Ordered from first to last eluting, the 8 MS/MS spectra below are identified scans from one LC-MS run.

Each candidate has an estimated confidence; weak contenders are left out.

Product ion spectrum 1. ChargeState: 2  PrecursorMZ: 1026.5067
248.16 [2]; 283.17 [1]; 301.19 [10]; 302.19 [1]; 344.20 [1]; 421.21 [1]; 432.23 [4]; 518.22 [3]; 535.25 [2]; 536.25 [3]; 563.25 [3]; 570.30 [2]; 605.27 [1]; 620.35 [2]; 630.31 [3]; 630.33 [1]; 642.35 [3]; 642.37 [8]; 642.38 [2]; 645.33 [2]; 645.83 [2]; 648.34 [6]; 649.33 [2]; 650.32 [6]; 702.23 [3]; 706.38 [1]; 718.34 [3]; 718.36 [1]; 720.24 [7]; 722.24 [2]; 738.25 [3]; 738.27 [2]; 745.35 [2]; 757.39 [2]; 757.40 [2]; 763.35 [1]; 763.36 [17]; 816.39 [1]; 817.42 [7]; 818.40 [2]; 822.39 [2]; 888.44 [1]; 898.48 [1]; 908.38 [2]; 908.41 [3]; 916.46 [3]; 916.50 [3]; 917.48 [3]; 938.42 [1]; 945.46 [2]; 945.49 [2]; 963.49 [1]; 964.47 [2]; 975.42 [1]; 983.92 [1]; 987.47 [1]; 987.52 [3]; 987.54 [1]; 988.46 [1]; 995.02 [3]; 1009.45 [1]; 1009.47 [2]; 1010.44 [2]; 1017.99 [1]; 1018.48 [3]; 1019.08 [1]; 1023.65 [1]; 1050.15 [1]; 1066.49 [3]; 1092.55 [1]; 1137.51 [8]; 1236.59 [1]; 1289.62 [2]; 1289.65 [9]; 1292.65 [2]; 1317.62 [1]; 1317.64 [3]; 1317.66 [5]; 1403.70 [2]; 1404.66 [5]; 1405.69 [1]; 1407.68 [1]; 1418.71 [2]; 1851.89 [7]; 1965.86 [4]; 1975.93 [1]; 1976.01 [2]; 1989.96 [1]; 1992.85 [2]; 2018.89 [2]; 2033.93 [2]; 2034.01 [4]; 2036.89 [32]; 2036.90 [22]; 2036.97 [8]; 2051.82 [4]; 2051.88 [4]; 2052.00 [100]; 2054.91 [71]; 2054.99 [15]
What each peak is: 248.16 = y2 | 421.21 = b4 | 518.22 = b5-17 | 535.25 = b5 | 630.33 = b6-18 | 642.38 = y6-64 | 645.33 = y11^2 | 645.83 = y11^2 iso1 | 648.34 = b6 | 706.38 = y6 | 745.35 = b7-18 | 763.36 = b7 | 816.39 = y14^2 | 817.42 = y7-17 | 945.46 = y8-18 | 963.49 = y8 | 988.46 = b9 | 1017.99 = parent-17^2 | 1018.48 = parent-17^2 iso1 | 1289.65 = y11 | 1404.66 = y12 | 1851.89 = y16 | 2052.00 = parent
Peptide: TVGYNIDPQTEQM(+15.99)TPITK (prob. 90%)
Mass error: +5.2 ppm
Taxon: Chryseobacterium nematophagum
Precursor neutral mass: 2050.999 Da
Order not fixed by the main ion series: T1-V2, G3-Y4, P8-Q9, E11-Q12, M13-I16, T17-K18
Probably mixed in: VIMSGTEVVAGTSGNPNYEK [z=2] - 650.32 = y5 | 718.34 = b7 | 987.52 = b10 | 1066.49 = y10 | 1236.59 = y12

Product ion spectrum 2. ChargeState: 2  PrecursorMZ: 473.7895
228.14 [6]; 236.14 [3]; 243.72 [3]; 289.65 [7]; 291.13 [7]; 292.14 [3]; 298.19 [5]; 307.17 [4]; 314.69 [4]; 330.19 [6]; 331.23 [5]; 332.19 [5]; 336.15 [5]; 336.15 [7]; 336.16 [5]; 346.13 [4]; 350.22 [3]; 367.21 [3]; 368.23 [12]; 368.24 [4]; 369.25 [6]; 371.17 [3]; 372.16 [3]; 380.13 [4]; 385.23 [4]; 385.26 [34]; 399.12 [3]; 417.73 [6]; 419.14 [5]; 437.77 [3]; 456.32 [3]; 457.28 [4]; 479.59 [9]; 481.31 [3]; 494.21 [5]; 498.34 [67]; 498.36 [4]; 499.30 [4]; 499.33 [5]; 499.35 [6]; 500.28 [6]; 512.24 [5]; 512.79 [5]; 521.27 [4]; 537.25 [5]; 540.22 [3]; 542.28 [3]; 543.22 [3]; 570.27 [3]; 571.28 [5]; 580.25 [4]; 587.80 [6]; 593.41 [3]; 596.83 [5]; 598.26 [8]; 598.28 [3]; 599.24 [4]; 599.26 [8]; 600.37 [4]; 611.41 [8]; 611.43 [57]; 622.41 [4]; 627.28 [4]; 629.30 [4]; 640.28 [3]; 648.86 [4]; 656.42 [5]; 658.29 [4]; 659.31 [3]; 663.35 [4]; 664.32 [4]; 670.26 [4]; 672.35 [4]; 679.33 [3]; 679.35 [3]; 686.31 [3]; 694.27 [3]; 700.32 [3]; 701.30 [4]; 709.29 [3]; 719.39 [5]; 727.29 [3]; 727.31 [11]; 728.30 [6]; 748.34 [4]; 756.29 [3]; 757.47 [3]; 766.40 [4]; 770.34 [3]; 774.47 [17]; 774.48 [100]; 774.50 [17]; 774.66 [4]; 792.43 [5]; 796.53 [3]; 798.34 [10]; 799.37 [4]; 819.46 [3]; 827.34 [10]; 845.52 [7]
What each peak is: 336.15 = b3 | 368.23 = y3-17 | 385.26 = y3 | 481.31 = y4-17 | 498.34 = y4 | 611.43 = y5 | 757.47 = y6-17 | 774.48 = y6 | 845.52 = y7
Peptide: TAYIIPLR (prob. 99%)
Mass error: -0.3 ppm
Precursor neutral mass: 945.564 Da
Order not fixed by the main ion series: P6-R8

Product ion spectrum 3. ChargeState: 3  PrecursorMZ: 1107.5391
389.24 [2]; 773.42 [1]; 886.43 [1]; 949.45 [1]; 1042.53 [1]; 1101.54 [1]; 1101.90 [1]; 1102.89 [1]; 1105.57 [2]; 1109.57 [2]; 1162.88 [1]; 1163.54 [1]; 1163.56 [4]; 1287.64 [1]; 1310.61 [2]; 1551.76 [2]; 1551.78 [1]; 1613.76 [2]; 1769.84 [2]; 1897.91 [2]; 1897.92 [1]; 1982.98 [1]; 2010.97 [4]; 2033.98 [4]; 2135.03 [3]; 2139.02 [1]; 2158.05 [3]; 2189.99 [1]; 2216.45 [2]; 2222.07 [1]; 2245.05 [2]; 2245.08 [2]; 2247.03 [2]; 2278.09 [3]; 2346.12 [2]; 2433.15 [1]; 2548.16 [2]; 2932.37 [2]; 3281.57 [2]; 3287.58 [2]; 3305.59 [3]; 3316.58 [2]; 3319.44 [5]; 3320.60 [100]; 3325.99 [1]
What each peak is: 389.24 = y3 | 773.42 = y7 | 949.45 = b18^2 | 1042.53 = b9 | 1101.54 = parent-18^3 | 1163.56 = y11 | 1287.64 = b12 | 1310.61 = y12 | 1551.76 = y14 | 1613.76 = b15 | 1769.84 = b17 | 1897.91 = b18 | 1982.98 = a19 | 2010.97 = b19 | 2033.98 = y19 | 2135.03 = y20 | 2158.05 = b20 | 2222.07 = y21 | 2245.08 = b21 | 2346.12 = b22 | 2433.15 = b23 | 2548.16 = b24 | 2932.37 = b28 | 3320.60 = parent
Peptide: KYTVSSYNVGSTPNDGVQIFSTSDGNNVEIK (prob. 90%)
Mass error: +3.3 ppm
Precursor neutral mass: 3319.595 Da
Order not fixed by the main ion series: K1-V9, P13-D15, G16-V17, G25-V28, E29-K31

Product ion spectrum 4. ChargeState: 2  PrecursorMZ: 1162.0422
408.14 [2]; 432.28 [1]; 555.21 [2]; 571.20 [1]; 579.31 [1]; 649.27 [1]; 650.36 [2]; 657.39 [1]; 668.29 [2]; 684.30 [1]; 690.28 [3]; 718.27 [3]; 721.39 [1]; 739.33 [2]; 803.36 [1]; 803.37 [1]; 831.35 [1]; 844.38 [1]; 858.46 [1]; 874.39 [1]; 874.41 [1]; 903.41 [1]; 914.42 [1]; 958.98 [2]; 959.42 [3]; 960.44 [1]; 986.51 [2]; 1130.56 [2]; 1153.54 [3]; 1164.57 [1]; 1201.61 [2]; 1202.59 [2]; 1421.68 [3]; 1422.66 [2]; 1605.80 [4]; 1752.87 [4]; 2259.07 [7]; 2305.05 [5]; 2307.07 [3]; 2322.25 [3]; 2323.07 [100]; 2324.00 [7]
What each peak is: 408.14 = b3 | 432.28 = y4 | 571.20 = b4 | 579.31 = y5 | 650.36 = y6 | 657.39 = y7-64 | 690.28 = a5 | 718.27 = b5 | 721.39 = y7 | 803.36 = a6 | 831.35 = b6 | 858.46 = y8 | 959.42 = b8 | 986.51 = y10 | 1153.54 = parent-17^2 | 1201.61 = y12 | 1421.68 = y14 | 1605.80 = y16 | 1752.87 = y17 | 2323.07 = parent
Peptide: YDEYFLAGYSQGAHAAM(+15.99)ATLK (prob. 99%)
Mass error: +3.1 ppm
Precursor neutral mass: 2322.070 Da
Order not fixed by the main ion series: Y1-E3, S10-Q11, G12-A13, A18-K21

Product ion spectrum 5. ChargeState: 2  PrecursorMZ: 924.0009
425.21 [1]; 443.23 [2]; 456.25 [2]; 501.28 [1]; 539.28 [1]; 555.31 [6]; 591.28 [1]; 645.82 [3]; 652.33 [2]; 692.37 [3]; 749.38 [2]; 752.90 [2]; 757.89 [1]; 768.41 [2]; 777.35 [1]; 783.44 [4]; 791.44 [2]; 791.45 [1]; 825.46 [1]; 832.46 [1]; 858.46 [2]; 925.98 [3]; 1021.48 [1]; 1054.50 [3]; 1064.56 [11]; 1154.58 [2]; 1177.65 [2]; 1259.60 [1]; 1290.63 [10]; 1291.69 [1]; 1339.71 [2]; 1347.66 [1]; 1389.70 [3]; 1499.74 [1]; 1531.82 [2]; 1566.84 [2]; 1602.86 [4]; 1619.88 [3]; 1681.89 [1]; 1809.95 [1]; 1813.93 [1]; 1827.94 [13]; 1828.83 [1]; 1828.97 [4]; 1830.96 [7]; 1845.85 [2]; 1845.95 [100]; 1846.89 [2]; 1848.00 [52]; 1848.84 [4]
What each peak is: 425.21 = b4-18 | 443.23 = b4 | 539.28 = b5-17 | 768.41 = y7 | 783.44 = b7 | 858.46 = y16-17^2 | 1064.56 = y10 | 1177.65 = y11 | 1291.69 = y12 | 1602.86 = y15-17 | 1619.88 = y15
Peptide: NISQLNIPQAGGGFFKR (prob. 90%)
Mass error: +1.2 ppm
Precursor neutral mass: 1845.987 Da
Order not fixed by the main ion series: N1-I2, S3-Q4, P8-A10, G11-R17

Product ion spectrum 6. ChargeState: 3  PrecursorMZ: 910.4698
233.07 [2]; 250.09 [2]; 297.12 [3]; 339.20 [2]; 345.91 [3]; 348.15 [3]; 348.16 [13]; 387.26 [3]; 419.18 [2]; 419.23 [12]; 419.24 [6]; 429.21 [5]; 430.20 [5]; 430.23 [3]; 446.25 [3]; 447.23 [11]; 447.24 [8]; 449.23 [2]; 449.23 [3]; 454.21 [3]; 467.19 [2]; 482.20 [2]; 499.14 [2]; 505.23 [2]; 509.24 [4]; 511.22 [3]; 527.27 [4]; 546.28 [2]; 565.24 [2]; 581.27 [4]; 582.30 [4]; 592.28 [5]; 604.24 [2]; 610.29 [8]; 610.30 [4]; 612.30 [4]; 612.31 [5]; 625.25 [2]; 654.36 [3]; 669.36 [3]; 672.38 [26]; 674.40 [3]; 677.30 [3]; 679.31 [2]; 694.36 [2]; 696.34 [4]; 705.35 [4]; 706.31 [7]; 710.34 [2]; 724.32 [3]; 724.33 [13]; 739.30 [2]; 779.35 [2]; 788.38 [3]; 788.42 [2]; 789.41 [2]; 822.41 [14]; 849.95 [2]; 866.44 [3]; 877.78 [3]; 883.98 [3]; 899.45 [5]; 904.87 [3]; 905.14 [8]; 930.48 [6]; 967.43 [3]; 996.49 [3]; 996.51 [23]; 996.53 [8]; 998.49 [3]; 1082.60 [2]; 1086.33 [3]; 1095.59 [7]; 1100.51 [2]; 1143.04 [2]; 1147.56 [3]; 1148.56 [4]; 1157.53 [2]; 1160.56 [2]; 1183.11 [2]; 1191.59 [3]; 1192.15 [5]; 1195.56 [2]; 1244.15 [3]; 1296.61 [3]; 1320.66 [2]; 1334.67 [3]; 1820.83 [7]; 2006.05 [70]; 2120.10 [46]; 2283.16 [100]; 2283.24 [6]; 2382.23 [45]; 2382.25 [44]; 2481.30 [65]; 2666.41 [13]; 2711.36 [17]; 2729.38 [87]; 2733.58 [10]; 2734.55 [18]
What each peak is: 348.16 = b3 | 419.23 = a4 | 429.21 = b4-18 | 447.23 = b4 | 509.24 = internal-M(+15.99)VVY | 582.30 = a5 | 592.28 = b5-18 | 610.29 = b5 | 672.38 = y5 | 696.34 = a6 | 724.33 = b6 | 1183.11 = y19-17^2 | 2006.05 = y16 | 2120.10 = y17 | 2283.16 = y18 | 2382.23 = y19 | 2481.30 = y20 | 2729.38 = parent
Peptide: TM(+15.99)VVYNPDITNYIVRFDPNWKK (prob. 90%)
Mass error: +7.1 ppm
Precursor neutral mass: 2728.388 Da
Order not fixed by the main ion series: T1-M2, P7-D17, P18-K22

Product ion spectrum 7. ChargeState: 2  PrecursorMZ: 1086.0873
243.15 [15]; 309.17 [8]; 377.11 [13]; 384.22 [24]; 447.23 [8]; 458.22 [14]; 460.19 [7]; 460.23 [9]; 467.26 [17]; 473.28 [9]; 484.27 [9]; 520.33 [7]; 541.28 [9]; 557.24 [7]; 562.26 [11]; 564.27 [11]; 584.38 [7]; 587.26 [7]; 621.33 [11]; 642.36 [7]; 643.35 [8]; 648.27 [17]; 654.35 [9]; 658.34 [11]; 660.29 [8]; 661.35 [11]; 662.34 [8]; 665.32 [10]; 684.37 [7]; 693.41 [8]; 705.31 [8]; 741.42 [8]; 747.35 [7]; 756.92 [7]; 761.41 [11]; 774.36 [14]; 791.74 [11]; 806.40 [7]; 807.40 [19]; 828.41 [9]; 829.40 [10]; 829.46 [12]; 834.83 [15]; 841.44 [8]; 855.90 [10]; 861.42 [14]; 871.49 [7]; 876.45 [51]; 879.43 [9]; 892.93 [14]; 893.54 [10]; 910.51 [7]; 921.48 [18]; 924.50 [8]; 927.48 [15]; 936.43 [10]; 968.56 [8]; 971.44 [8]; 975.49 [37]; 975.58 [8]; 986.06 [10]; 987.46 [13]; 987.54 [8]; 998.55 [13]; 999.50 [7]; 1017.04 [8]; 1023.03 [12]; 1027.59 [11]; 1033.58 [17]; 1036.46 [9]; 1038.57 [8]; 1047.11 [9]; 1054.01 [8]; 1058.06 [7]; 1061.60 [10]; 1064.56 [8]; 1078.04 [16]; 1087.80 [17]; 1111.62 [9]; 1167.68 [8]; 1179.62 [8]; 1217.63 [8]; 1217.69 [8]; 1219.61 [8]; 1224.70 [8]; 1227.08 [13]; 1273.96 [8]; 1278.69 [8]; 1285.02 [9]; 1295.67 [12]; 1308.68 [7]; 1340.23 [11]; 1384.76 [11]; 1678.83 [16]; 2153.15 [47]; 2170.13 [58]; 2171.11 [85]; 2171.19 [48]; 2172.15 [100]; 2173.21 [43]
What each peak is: 384.22 = b4 | 467.26 = b5-18 | 661.35 = y6 | 841.44 = b8 | 876.45 = y9 | 975.49 = y10 | 1179.62 = b11-17 | 1217.63 = y12 | 1278.69 = b12-17
Peptide: QAAITNEILEIVSGAEALKNS (prob. 90%)
Mass error: +5.5 ppm
Taxon: Chryseobacterium nematophagum
Precursor neutral mass: 2170.160 Da
Order not fixed by the main ion series: Q1-I4, T5-I8, E10-I11, S13-A15, E16-S21

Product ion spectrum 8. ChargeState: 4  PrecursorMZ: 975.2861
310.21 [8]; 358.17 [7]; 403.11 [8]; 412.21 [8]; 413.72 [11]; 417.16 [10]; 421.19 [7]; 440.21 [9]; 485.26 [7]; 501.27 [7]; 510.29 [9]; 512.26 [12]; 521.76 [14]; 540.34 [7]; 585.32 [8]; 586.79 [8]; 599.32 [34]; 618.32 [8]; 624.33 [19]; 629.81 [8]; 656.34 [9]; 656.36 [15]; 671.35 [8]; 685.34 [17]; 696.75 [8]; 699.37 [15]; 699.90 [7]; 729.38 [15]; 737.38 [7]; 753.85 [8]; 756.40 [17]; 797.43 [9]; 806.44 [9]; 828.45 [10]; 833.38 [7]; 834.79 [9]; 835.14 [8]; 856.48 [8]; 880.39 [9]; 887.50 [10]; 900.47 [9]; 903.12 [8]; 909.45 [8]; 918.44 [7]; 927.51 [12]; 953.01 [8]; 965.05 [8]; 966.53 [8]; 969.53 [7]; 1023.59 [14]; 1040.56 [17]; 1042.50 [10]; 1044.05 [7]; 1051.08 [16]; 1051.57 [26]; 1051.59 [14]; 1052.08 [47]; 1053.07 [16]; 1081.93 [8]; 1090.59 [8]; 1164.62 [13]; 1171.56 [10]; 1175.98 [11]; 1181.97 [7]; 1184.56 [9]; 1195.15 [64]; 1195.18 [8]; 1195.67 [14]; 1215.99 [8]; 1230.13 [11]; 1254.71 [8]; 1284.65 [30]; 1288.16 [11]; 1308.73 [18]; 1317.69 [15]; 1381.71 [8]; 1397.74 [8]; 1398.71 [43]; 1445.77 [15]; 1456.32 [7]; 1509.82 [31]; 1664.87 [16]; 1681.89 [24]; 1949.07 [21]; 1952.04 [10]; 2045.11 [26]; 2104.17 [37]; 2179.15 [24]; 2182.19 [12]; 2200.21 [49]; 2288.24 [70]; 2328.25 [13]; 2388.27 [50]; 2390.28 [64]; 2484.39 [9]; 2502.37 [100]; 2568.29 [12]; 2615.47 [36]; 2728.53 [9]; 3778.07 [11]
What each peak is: 358.17 = b4 | 599.32 = b6 | 656.34 = b7 | 737.38 = b8-18 | 927.51 = y8-17 | 965.05 = y17^2 | 1042.50 = b11 | 1051.08 = y19^2 | 1051.57 = y19^2 iso1 | 1052.08 = y19^2 iso2 | 1171.56 = b12 | 1284.65 = b13 | 1317.69 = y11 | 1397.74 = b14 | 1681.89 = b17-17 | 2182.19 = y20-18 | 2200.21 = y20 | 2388.27 = y22 | 2484.39 = y23-17
Peptide: NAATQLGVSEAELLLTSVGDGVTILKPEFQNILTEVK (prob. 90%)
Mass error: +4.3 ppm
Taxon: Chryseobacterium nematophagum
Precursor neutral mass: 3897.115 Da
Order not fixed by the main ion series: N1-T4, Q5-L6, V8-A11, T16-S17, G19-D20, G21-K26, P27-K37

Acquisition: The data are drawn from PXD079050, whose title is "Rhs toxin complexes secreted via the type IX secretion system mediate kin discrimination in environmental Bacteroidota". Origin (species): Chryseobacterium nematophagum. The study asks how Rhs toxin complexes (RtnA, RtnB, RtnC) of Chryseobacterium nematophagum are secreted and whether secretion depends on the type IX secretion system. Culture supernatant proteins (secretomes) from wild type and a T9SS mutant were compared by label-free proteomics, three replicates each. Sample conditions: material: culture supernatant (secreted proteins); genotype: wild type; time: overnight culture; extract: TCA precipitation. Protease used: trypsin. The mass spectrometer was timsTOF HT.